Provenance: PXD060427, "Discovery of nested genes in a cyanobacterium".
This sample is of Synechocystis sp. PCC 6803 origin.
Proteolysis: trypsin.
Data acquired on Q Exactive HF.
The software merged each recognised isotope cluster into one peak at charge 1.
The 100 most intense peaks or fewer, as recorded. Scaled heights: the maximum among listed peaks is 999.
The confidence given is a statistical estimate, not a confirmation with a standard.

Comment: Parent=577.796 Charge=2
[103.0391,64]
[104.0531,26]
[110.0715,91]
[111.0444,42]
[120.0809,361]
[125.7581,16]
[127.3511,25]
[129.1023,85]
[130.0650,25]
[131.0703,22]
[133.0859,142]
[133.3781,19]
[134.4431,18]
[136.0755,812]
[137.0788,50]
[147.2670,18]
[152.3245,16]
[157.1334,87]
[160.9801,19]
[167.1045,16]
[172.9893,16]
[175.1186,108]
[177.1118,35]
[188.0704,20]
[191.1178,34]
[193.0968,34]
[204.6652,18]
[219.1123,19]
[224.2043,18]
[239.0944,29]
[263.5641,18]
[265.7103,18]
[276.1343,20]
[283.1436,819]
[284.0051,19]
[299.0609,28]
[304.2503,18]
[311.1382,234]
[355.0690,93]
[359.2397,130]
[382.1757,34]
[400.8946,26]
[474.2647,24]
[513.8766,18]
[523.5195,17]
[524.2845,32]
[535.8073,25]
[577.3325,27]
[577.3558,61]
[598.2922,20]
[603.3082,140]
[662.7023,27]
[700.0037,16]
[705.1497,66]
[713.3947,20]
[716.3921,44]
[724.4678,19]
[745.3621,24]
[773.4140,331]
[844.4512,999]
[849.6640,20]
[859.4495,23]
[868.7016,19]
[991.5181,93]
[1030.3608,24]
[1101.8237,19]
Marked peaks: 175.1186: y1 +R, 359.2397: y3 +AL, 474.2647: y4 +D, 603.3082: y5 +E, 716.3921: y6 +I, 773.4140: y7 +G, 844.4512: y8 +A, 991.5181: y9 +F, 311.1382: b2 +YF, 382.1757: b3 +A, 283.1436: a2, 191.1178: internal FA-CO, 219.1123: internal FA, 276.1343: internal FAG, 120.0809: imm(F), 136.0755: imm(Y), 137.0788: imm(Y) M+1
Potential peptides:
- YFAGIEDALR | firm, 99%
Modified residues: none | Calculated monoisotopic mass: 1153.5768 Da | Share of listed intensity explained: 73% | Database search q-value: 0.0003 | Source protein: DNA-directed RNA polymerase subunit gamma (rpoC1, P74177) | Protein's organism: Synechocystis sp. | Neutral mass: 1153.577 Da | Order not fixed by the main ion series: A8-L9